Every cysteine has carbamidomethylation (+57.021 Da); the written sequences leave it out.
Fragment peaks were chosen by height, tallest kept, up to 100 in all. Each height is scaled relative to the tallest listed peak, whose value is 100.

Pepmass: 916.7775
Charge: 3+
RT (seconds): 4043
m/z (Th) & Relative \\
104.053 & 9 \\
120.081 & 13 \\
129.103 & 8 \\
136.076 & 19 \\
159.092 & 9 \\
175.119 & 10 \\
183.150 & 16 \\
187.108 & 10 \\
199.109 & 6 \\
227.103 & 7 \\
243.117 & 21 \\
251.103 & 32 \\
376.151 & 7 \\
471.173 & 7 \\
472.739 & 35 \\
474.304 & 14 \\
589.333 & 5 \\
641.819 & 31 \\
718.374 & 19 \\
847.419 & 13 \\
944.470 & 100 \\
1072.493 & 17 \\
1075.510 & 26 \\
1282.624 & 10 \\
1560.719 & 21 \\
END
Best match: DYPLGLARSDLDEDIMPEEDIVSR (probable, 90%)
Theoretical neutral mass: 2747.2960 Da | Error: +5.3 ppm | Explained intensity: 73% | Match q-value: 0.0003 | Stretches of unproven order: D1-P3, L4-D14, I21-S23
Identified fragments: 104.053 -> imm M, 136.076 -> imm Y, 175.119 -> y1, 187.108 -> internal-VS, 199.109 -> internal-PE-28, 227.103 -> internal-PE, 251.103 -> a2, 376.151 -> b3, 471.173 -> internal-PEED, 472.739 -> y8^2+, 474.304 -> y4, 589.333 -> y5, 718.374 -> y6, 847.419 -> y7, 944.470 -> y8, 1075.510 -> y9, 1560.719 -> b14

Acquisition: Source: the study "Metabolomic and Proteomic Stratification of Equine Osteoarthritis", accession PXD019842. Species: Equus caballus. Experimental condition: material: synovial fluid; extract: ProteoMiner depleted. Digestion: trypsin. The mass spectrometer was Q Exactive.